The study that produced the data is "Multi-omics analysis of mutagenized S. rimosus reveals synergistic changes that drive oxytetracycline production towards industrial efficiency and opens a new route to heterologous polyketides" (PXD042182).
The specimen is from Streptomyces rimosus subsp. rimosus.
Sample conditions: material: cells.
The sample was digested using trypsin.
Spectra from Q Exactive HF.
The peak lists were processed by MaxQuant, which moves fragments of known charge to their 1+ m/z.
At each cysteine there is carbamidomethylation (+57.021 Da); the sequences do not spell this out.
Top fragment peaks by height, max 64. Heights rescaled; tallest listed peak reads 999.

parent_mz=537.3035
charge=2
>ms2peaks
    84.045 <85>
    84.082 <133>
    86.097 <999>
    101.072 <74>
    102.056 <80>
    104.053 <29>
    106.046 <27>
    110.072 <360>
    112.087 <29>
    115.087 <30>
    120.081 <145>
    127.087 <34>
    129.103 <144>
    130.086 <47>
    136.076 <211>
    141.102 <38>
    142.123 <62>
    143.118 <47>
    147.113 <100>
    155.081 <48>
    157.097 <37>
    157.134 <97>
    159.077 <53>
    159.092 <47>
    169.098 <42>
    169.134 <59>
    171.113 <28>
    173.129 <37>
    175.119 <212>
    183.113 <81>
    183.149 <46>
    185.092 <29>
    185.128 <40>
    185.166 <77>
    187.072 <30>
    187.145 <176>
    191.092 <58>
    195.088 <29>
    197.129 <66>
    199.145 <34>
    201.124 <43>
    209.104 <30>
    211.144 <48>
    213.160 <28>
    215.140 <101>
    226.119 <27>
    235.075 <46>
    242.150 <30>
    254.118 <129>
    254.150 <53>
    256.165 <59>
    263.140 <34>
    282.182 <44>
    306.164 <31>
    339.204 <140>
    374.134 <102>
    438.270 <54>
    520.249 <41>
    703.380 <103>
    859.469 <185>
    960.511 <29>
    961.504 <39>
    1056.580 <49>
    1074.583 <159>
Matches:
1. LTGVGEWLAK | 0.90
Modifications: none
Formula: C50H80N12O14
Precursor error: +0.7 ppm
Matched intensity: 43%
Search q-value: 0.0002
Protein match: Pyrophosphate--fructose 6-phosphate 1-phosphotransferase (pfkA1, A0ABY3ZDD2)
Organism: Streptomyces rimosus
Order not fixed by the main ion series: G3-V4, G5-A9
Interpreted peaks: immonium L/I = 86.097 | y8 = 859.469 | a2 = 187.145 | y1-H2O = 129.103 | immonium K-NH3 = 84.082 | y6 = 703.380 | b2 = 215.140 | y1 = 147.113 | immonium E-H2O = 84.045 | immonium E = 102.056 | b2-H2O = 197.129 | b3-H2O = 254.150 | y1-NH3 = 130.086 | immonium W = 159.092 | y2-NH3 = 201.124 | y9 = 960.511